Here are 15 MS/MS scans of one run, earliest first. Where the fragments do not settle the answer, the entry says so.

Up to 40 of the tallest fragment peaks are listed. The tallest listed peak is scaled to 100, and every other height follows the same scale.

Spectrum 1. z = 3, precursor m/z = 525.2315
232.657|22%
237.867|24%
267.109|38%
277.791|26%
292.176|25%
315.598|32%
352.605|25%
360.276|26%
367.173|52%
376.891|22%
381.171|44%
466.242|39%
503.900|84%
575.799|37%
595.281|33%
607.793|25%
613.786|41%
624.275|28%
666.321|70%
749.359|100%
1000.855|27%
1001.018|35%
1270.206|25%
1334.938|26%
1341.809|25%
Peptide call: HEQGATHM(ox)AEGYAR (confidence 90%)
Assigned peaks: y(4) = 466.242 | y(5) = 595.281 | y(6) = 666.321 | b(2) = 267.109 | b(6) = 624.275 | b(7)^2 = 381.171 | y(7)-CH4SO = 749.359 | a(3) = 367.173 | parent-CH4SO^3 = 503.900

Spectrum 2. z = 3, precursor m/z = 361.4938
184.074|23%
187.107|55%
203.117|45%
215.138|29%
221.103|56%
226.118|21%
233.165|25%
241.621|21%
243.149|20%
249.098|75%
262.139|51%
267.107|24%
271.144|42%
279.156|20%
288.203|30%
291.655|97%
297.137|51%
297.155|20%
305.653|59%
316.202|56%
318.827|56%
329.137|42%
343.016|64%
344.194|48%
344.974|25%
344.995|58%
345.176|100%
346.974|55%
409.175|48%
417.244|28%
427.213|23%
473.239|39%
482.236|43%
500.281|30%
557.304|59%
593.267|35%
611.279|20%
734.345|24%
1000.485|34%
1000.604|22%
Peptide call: M(ox)FIEHM(ox)DK (confidence 80%); something else (confidence 20%)
Assigned peaks: y(2) = 262.139 | y(3) = 409.175 | y(3)-CH4SO = 345.176 | y(4)-CH4SO = 482.236 | y(5)-CH4SO = 611.279 | y(5)-H2O^2 = 329.137 | b(3)-CH4SO = 344.194 | b(4)-CH4SO = 473.239

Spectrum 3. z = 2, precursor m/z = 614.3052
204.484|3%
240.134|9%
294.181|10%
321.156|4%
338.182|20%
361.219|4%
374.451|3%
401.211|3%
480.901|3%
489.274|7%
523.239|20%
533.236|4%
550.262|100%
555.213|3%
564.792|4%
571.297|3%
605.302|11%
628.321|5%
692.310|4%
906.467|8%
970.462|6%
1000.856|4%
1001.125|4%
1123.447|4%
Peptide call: EKNM(ox)QSSIFK (confidence 60%); something else (confidence 40%)
Assigned peaks: y(2) = 294.181 | y(8) = 970.462 | y(8)-CH4SO = 906.467 | b(2)-H2O = 240.134 | parent-H2O^2 = 605.302

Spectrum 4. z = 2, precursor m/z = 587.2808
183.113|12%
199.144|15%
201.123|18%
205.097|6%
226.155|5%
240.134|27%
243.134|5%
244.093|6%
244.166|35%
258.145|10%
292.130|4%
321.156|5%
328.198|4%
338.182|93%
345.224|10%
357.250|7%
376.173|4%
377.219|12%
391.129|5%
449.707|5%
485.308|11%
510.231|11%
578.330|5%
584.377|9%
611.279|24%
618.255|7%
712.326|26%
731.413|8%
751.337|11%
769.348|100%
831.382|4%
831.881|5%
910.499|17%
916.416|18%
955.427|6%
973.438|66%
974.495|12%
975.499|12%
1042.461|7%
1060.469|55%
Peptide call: LSGFGTTGDYR (confidence 99%)
Assigned peaks: y(2) = 338.182 | y(4) = 510.231 | y(5) = 611.279 | y(6) = 712.326 | y(7) = 769.348 | y(8) = 916.416 | y(9) = 973.438 | y(10) = 1060.469 | b(2) = 201.123 | b(3) = 258.145 | y(2)-NH3 = 321.156 | y(7)-H2O = 751.337 | y(7)-H2O^2 = 376.173 | y(8)-H2O^2 = 449.707 | y(9)-H2O = 955.427 | y(10)-H2O = 1042.461 | b(2)-H2O = 183.113 | b(3)-H2O = 240.134 | int(GF) = 205.097 | int(SGF) = 292.130
Likely interfering peptide: VVDQM(ox)VGALPK (2+, m/z 586.82): b(2) = 199.144 | y(2) = 244.166 | y(3) = 357.250 | y(5) = 485.308 | y(6) = 584.377 | y(7) = 731.413 | y(9) = 974.495

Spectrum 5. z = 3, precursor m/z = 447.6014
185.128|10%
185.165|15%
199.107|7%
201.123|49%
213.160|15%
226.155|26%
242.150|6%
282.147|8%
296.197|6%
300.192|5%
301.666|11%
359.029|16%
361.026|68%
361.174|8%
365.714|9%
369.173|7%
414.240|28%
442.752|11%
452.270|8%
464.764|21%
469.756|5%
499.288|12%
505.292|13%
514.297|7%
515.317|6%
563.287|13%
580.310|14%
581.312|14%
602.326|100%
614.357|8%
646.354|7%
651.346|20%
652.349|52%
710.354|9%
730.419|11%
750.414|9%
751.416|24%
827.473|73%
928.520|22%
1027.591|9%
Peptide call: LSIVTPKPQTTR (confidence 99%)
Assigned peaks: y(5) = 602.326 | y(5)^2 = 301.666 | y(6) = 730.419 | y(6)^2 = 365.714 | y(7) = 827.473 | y(7)^2 = 414.240 | y(8) = 928.520 | y(8)^2 = 464.764 | y(9) = 1027.591 | y(9)^2 = 514.297 | y(11)^2 = 614.357 | b(2) = 201.123 | y(9)-H2O^2 = 505.292 | b(3)-H2O = 296.197 | int(IV-CO) = 185.165 | int(TP) = 199.107 | int(IV) = 213.160 | int(PK) = 226.155 | int(SIV) = 300.192

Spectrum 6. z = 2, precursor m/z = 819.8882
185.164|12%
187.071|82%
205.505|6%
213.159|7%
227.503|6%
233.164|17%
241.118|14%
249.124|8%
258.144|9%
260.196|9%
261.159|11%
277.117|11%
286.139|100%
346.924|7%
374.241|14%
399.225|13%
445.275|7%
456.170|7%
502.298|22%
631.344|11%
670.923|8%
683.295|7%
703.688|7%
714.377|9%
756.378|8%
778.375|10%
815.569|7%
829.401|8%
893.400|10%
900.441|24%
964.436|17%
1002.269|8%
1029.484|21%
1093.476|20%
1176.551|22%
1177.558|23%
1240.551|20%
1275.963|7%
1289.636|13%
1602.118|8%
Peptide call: DAVLFEADM(ox)EGANLK (confidence 99%)
Assigned peaks: y(2) = 260.196 | y(3) = 374.241 | y(4) = 445.275 | y(5) = 502.298 | y(6) = 631.344 | y(7) = 778.375 | y(8) = 893.400 | y(9) = 964.436 | y(10) = 1093.476 | y(11) = 1240.551 | b(2) = 187.071 | b(3) = 286.139 | b(4) = 399.225 | y(7)-CH4SO = 714.377 | y(8)-CH4SO = 829.401 | y(9)-CH4SO = 900.441 | y(10)-CH4SO = 1029.484 | y(11)-CH4SO = 1176.551 | y(12)-CH4SO = 1289.636 | a(3) = 258.144 | int(VL-CO) = 185.164 | int(VL) = 213.159 | int(LF-CO) = 233.164 | int(FE-CO) = 249.124 | int(LF) = 261.159 | int(FE) = 277.117 | y(11)-CH4SO iso1 = 1177.558

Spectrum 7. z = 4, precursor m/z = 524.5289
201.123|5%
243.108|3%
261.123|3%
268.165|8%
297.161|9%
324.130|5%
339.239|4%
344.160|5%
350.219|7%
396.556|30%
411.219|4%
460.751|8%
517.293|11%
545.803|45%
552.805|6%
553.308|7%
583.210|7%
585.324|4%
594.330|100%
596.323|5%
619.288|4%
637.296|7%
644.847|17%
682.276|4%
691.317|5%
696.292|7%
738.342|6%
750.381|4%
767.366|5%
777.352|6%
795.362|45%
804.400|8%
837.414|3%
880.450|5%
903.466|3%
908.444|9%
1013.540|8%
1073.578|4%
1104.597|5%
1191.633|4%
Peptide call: LVHGESDGLPGLVIDRFDR (confidence 99%)
Assigned peaks: y(4)^2 = 297.161 | y(6)^2 = 411.219 | y(7)^2 = 460.751 | y(8)^2 = 517.293 | y(9)^2 = 545.803 | y(10)^2 = 594.330 | y(10)^3 = 396.556 | b(3) = 350.219 | b(7) = 738.342 | b(8) = 795.362 | b(9) = 908.444 | y(5)-NH3 = 691.317 | y(6)-NH3 = 804.400 | y(9)-NH3 = 1073.578 | y(10)-H2O^2 = 585.324 | b(8)-H2O = 777.352 | a(8) = 767.366 | a(9) = 880.450 | int(GLP) = 268.165 | int(HGE) = 324.130

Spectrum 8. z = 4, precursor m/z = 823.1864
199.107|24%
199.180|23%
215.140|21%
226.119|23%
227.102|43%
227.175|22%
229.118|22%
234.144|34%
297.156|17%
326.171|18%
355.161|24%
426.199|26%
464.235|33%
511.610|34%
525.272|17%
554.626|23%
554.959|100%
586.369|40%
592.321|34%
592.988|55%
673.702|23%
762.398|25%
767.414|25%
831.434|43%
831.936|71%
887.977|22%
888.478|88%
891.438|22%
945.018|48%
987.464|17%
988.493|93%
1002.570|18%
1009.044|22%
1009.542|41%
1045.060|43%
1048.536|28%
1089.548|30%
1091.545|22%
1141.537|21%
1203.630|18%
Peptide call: RTSIKPEVVVGNHDELLEALTPEQAVTESK (confidence 90%)
Assigned peaks: y(2) = 234.144 | y(4) = 464.235 | y(7) = 762.398 | y(8) = 891.438 | y(9) = 988.493 | y(10) = 1089.548 | b(5) = 586.369 | b(14)^3 = 511.610 | b(15)^2 = 831.434 | b(15)^3 = 554.626 | b(16)^2 = 887.977 | b(16)^3 = 592.321 | b(18)^2 = 1009.044 | b(29)^3 = 1048.536 | int(PEV) = 326.171 | int(PEQ) = 355.161 | int(PEQA) = 426.199 | b(15)^2 iso1 = 831.936 | b(18)^2 iso1 = 1009.542

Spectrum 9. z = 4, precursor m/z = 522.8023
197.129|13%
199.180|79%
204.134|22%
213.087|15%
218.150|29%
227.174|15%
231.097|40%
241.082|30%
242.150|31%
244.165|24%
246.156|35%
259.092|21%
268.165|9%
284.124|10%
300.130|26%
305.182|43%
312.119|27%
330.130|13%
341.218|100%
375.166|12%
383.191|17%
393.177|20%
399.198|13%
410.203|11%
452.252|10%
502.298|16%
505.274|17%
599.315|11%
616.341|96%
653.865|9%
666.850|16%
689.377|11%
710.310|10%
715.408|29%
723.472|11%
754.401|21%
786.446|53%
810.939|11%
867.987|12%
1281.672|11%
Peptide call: LIGALIMAHSDDKGLVLPPK (confidence 90%)
Assigned peaks: y(2) = 244.165 | y(3) = 341.218 | y(7) = 723.472 | y(14)^2 = 754.401 | y(15)^2 = 810.939 | b(2) = 227.174 | a(2) = 199.180 | int(IGA) = 242.150

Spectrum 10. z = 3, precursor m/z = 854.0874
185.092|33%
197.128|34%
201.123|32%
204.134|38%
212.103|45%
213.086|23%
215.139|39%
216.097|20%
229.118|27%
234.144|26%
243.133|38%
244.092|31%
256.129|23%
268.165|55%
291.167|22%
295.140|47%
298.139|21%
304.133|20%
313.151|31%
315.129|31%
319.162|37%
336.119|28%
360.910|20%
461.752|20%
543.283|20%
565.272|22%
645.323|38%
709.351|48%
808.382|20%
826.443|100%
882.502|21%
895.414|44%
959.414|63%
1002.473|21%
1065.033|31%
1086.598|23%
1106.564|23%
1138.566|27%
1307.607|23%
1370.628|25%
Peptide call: LDGYDVTLLTVPNTVSYSM(ox)GVDGK (confidence 60%); something else (confidence 40%)
Assigned peaks: y(2) = 204.134 | y(3) = 319.162 | y(9) = 959.414 | y(13) = 1370.628 | b(2) = 229.118 | y(7)-CH4SO = 645.323 | y(8)-CH4SO = 808.382 | y(9)-CH4SO = 895.414 | a(2) = 201.123

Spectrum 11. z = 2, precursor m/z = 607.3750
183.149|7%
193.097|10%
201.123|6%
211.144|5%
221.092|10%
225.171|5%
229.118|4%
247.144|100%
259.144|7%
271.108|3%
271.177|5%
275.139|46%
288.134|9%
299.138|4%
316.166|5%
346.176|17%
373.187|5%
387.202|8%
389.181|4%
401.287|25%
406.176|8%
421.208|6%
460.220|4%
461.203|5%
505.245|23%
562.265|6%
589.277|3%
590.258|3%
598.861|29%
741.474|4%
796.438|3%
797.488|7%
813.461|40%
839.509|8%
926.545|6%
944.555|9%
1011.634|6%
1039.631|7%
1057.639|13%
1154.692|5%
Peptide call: RIFPAIDILR (confidence 99%)
Assigned peaks: y(3) = 401.287 | y(7) = 797.488 | y(8) = 944.555 | y(9) = 1057.639 | b(7) = 813.461 | b(8) = 926.545 | b(9) = 1039.631 | y(2)-NH3 = 271.177 | b(7)-NH3 = 796.438 | a(9) = 1011.634 | parent-NH3^2 = 598.861 | int(FPA) = 316.166

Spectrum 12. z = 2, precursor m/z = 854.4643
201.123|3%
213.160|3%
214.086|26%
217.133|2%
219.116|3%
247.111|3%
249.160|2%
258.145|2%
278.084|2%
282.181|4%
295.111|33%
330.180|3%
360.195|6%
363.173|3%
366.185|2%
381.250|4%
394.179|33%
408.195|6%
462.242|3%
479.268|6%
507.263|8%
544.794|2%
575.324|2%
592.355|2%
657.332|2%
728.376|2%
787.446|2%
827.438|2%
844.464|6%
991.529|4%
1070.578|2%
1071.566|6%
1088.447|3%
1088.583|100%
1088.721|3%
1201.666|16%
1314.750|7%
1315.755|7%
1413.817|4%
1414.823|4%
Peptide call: FM(ox)VLLPFGGGQIAVSR (confidence 90%)
Assigned peaks: y(8) = 787.446 | y(9) = 844.464 | y(10) = 991.529 | y(11) = 1088.583 | y(11)^2 = 544.794 | y(12) = 1201.666 | y(13) = 1314.750 | y(14) = 1413.817 | b(2) = 295.111 | b(3) = 394.179 | b(4) = 507.263 | y(9)-NH3 = 827.438 | y(11)-H2O = 1070.578 | y(11)-NH3 = 1071.566 | b(3)-CH4SO = 330.180 | a(3) = 366.185 | a(4) = 479.268 | int(VL) = 213.160 | int(M(ox)V-CO) = 219.116 | int(M(ox)V) = 247.111 | int(AVS) = 258.145 | int(M(ox)VL) = 360.195 | y(13) iso1 = 1315.755 | y(14) iso1 = 1414.823

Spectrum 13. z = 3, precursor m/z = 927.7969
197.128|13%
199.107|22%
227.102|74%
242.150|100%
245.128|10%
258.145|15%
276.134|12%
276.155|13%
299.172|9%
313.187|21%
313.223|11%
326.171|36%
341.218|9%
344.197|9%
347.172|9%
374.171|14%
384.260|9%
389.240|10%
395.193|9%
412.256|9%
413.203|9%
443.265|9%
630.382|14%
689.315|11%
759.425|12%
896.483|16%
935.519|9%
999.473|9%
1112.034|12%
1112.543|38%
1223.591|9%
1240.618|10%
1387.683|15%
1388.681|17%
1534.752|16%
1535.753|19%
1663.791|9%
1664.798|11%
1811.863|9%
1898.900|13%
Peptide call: GIAVAFPEVSFEFFQSEHEGALIEK (confidence 99%)
Assigned peaks: y(2) = 276.155 | y(3) = 389.240 | y(6) = 630.382 | y(7) = 759.425 | y(8) = 896.483 | y(11) = 1240.618 | y(12) = 1387.683 | y(13) = 1534.752 | y(14) = 1663.791 | y(19)^2 = 1112.034 | b(3) = 242.150 | b(4) = 341.218 | b(5) = 412.256 | y(2)-H2O = 258.145 | y(11)-NH3 = 1223.591 | a(4) = 313.223 | a(5) = 384.260 | int(PE-CO) = 199.107 | int(PE) = 227.102 | int(FP) = 245.128 | int(FQ) = 276.134 | int(PEV) = 326.171 | int(FPE) = 374.171 | int(PEVS) = 413.203 | int(PEVSFE) = 689.315 | y(12) iso1 = 1388.681 | y(13) iso1 = 1535.753 | y(14) iso1 = 1664.798

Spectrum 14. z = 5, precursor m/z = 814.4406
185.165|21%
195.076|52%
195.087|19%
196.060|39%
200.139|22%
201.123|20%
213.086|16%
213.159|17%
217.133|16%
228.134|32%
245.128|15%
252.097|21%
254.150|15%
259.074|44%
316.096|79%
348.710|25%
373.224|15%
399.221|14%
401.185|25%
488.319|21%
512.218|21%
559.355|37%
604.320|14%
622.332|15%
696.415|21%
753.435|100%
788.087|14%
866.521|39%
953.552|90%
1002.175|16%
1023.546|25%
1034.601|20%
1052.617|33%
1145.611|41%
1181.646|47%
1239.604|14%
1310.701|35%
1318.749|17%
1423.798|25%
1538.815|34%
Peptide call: EM(ox)GLTVVAGHGLSVLNIAPFKELHDIEEVSIGHAIISR (confidence 90%)
Assigned peaks: y(4) = 488.319 | y(5) = 559.355 | y(6) = 696.415 | y(6)^2 = 348.710 | y(7) = 753.435 | y(8) = 866.521 | y(9) = 953.552 | y(10) = 1052.617 | y(11) = 1181.646 | y(12) = 1310.701 | y(13) = 1423.798 | y(14) = 1538.815 | y(18)^2 = 1023.546 | y(20)^2 = 1145.611 | y(2)-NH3 = 245.128 | y(10)-H2O = 1034.601 | b(2)-CH4SO = 213.086 | b(2)-H2O = 259.074 | b(3)-H2O = 316.096 | int(VL-CO) = 185.165 | int(GH) = 195.087 | int(LN-CO) = 200.139 | int(TV) = 201.123 | int(VL) = 213.159 | int(LN) = 228.134 | int(PFK) = 373.224

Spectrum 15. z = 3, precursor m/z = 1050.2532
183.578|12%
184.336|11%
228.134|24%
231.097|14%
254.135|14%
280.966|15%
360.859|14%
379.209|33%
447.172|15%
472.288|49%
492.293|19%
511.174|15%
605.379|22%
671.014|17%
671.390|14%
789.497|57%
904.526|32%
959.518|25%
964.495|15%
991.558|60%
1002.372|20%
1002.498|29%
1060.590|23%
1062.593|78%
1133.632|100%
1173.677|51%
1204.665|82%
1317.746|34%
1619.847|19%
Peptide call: VQIIHQGVGQITETDVLLAAASDAIIIGFR (confidence 90%)
Assigned peaks: y(3) = 379.209 | y(4) = 492.293 | y(5) = 605.379 | y(7) = 789.497 | y(8) = 904.526 | y(9) = 991.558 | y(10) = 1062.593 | y(11) = 1133.632 | y(12) = 1204.665 | y(13) = 1317.746 | b(2) = 228.134 | b(10) = 1060.590 | b(11) = 1173.677 | b(15) = 1619.847 | int(TE) = 231.097 | int(TETD) = 447.172

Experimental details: The analysed material came from Chlorobaculum tepidum TLS. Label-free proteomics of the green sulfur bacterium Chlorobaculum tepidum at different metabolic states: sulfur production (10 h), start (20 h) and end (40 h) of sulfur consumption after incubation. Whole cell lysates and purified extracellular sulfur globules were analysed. Sample conditions: material: whole cell lysate; time: 20 hours post incubation. The digesting enzyme was trypsin. The technique used to fragment the peptides was HCD.